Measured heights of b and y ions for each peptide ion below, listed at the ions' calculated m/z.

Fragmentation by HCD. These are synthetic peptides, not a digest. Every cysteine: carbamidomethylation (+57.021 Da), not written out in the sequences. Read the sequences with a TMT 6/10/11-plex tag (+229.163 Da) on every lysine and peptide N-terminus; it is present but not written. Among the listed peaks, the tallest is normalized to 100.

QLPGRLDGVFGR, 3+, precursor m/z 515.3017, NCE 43
120.081 [74] (F immonium)
175.119 [63] (y1)
232.140 [11] (y2)
358.229 [100] (b1)
379.209 [17] (y3)
391.248 [11] (b5(2+))
471.313 [67] (b2)
478.277 [5] (y4)
505.303 [38] (b7(2+))
533.814 [23] (b8(2+))
535.299 [87] (y5)
537.296 [12] (y10(2+))
583.348 [5] (b9(2+))
593.838 [3] (y11(2+))
625.387 [12] (b4)
650.326 [24] (y6)
685.393 [3] (b11(2+))
763.410 [16] (y7)
781.488 [5] (b5)
1009.599 [2] (b7)
1066.621 [2] (b8)

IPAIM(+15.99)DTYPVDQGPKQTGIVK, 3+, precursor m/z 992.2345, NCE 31
343.254 [100] (b1)
376.276 [18] (y1)
440.307 [2] (b2)
475.344 [7] (y2)
511.344 [6] (b3)
588.428 [1] (y3)
624.428 [9] (b4)
645.450 [6] (y4)
664.937 [13] (y8(2+))
693.448 [17] (y9(2+))
746.497 [8] (y5)
757.477 [67] (y10(2+))
771.464 [2] (b5)
814.990 [12] (y11(2+))
864.525 [2] (y12(2+))
874.556 [4] (y6)
886.491 [11] (b6)
913.051 [52] (y13(2+))
987.538 [9] (b7)
994.583 [15] (y14(2+))
1045.107 [30] (y15(2+))
1051.074 [2] (b15(2+))
1102.620 [10] (y16(2+))
1115.103 [3] (b16(2+))
1150.602 [10] (b8)
1165.627 [3] (b17(2+))
1176.138 [10] (y17(2+))
1194.138 [1] (b18(2+))
1232.680 [4] (y18(2+))
1250.680 [3] (b19(2+))
1268.198 [6] (y19(2+))
1300.214 [4] (b20(2+))
1316.725 [71] (y20(2+))
1328.867 [3] (y8)
1346.723 [2] (b10)
1385.888 [6] (y9)
1461.750 [12] (b11)
1513.947 [5] (y10)
1589.808 [1] (b12)
1628.974 [3] (y11)
1646.830 [1] (b13)
1825.095 [6] (y13)

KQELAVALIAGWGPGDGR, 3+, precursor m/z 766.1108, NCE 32
175.119 [3] (y1)
232.140 [27] (y2)
358.247 [1] (b2(2+))
422.768 [15] (b3(2+))
479.310 [13] (b4(2+))
501.242 [9] (y5)
514.829 [36] (b5(2+))
558.263 [19] (y6)
564.363 [46] (b6(2+))
599.882 [100] (b7(2+))
656.424 [93] (b8(2+))
712.966 [35] (b9(2+))
744.342 [7] (y7)
748.484 [27] (b10(2+))
776.995 [16] (b11(2+))
801.364 [31] (y8)
870.035 [3] (b12(2+))
872.401 [33] (y9)
898.545 [5] (b13(2+))
985.485 [14] (y10)
1028.651 [2] (b5)
1033.096 [3] (b16(2+))
1061.607 [1] (b17(2+))
1098.569 [7] (y11)
1127.719 [2] (b6)
1169.606 [8] (y12)
1198.756 [3] (b7)
1268.675 [3] (y13)
1311.840 [2] (b8)
1339.712 [3] (y14)

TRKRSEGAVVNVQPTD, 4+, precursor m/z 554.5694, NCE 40
134.045 [2] (y1)
235.092 [16] (y2)
332.145 [39] (y3)
406.256 [1] (b6(3+))
448.942 [6] (b8(3+))
481.965 [18] (b9(3+))
514.988 [18] (b10(3+))
553.002 [100] (b11(3+))
586.025 [8] (b12(3+))
608.880 [3] (b6(2+))
628.711 [4] (b13(3+))
637.391 [1] (b7(2+))
672.909 [7] (b8(2+))
722.443 [16] (b9(2+))
771.978 [13] (b10(2+))
828.999 [67] (b11(2+))
878.533 [3] (b12(2+))